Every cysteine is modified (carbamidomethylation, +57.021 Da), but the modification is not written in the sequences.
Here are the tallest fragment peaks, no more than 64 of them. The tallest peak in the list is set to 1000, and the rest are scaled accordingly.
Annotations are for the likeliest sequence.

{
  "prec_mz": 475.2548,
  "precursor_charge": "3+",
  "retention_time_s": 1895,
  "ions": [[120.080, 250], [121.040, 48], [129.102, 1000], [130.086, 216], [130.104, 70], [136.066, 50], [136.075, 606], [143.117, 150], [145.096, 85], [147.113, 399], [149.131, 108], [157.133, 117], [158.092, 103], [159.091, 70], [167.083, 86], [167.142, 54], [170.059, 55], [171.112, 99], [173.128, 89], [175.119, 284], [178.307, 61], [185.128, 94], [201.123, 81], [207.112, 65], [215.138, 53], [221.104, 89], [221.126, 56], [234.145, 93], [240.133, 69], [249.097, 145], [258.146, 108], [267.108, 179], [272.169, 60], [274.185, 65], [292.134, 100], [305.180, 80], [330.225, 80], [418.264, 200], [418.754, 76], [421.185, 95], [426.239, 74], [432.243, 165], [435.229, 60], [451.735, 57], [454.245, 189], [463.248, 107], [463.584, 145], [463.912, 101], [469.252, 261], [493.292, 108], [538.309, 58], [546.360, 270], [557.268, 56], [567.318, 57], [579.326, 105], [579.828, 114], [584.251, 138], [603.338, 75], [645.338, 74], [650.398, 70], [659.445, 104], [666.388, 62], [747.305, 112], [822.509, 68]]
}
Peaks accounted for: 129.102 is y1-H2O+ | 130.086 is y1-NH3+ | 130.104 is y1-H2O+ M+1 | 136.075 is imm(Y) | 147.113 is y1+ | 201.123 is y4-NH3++ | 234.145 is y2+ | 249.097 is b2-H2O+ | 267.108 is b2+ | 330.225 is y6++ | 418.264 is y4+ | 421.185 is b4-H2O+ | 432.243 is y11+++ | 469.252 is precursor-H2O+++ | 493.292 is y8++ | 546.360 is y5+ | 579.326 is y10++ | 579.828 is y10++ M+1 | 584.251 is b5-H2O+ | 659.445 is y6+ | 747.305 is b6-H2O+ | 822.509 is y7+
Interpretation: EHTAYYIKALSK
Confidence: high
Precursor error: -5.7 ppm
Share of listed intensity explained: 55%
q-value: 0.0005
Taxon: Homo sapiens
Observed mass: 1422.743 Da
Order not fixed by the main ion series: T3-A4, A9-L10

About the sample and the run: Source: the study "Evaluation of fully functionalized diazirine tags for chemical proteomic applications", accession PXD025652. The sample originates from Homo sapiens. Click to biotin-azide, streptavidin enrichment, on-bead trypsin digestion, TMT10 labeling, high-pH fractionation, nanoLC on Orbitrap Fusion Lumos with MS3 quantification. Cleaved with trypsin. Instrument and fragmentation method: Orbitrap Fusion Lumos, HCD.